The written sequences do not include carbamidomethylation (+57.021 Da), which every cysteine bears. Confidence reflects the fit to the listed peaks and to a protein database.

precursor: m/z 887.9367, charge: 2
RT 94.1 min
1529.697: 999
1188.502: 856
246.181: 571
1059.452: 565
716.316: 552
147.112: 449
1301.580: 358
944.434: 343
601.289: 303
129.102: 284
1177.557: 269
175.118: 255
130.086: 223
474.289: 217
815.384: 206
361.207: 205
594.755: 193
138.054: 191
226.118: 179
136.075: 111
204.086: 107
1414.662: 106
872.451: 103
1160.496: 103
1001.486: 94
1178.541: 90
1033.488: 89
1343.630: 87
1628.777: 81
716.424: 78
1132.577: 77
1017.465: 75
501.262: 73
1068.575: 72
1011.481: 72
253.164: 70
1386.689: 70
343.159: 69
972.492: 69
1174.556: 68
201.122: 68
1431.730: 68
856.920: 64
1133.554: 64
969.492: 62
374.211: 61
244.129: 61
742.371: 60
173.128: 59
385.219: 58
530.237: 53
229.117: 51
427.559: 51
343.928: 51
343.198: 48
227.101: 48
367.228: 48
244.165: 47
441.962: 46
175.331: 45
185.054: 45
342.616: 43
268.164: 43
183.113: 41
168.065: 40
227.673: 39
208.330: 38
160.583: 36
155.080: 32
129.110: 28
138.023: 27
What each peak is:
147.112 → y1
246.181 → y2
361.207 → y3
474.289 → y4
716.424 → y6
385.219 → b3
601.289 → b5
716.316 → b6
815.384 → b7
944.434 → b8
1059.452 → b9
530.237 → b9^2
1188.502 → b10
594.755 → b10^2
1301.580 → b11
1414.662 → b12
1529.697 → b13
1628.777 → b14
129.102 → y1-H2O
130.086 → y1-NH3
343.198 → y3-H2O
253.164 → b2-NH3
1160.496 → a10
201.122 → int(VE-CO)
229.117 → int(VE)
First choice: IRDTDDVEDEILDVK, 0.99
Theoretical neutral mass: 1773.8632 Da | Share of listed intensity explained: 67% | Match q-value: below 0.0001 | Organism: Mytilus edulis | Order taken from the database: I1-D3, T4-D5

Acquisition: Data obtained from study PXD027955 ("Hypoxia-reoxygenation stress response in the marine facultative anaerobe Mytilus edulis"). Origin (species): Mytilus edulis. Sample conditions: material: digestive gland mitochondria; extract: phosphoprotein enrichment; treatment: hypoxia-reoxygenation (10 min anoxia, 15 min reoxygenation). Enzyme: trypsin. Instrument: Q Exactive.